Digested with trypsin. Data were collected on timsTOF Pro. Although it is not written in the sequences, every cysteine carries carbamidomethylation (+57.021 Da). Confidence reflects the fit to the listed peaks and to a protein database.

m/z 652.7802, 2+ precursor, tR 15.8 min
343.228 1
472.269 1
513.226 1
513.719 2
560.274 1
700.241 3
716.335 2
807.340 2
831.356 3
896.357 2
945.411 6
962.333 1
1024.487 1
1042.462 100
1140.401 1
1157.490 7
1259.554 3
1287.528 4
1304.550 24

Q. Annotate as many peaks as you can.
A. y3 +PVK at 343.228 | y4 +E at 472.269 | y6 +ED at 716.335 | y8 +ND at 945.411 | y9 +P at 1042.462 | y10 +D at 1157.490 | b8 at 962.333 | y9-NH3++ at 513.226 | precursor at 1304.550 | internal-PNDEDE at 700.241

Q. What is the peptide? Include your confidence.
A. FDPNDEDEPVK 99%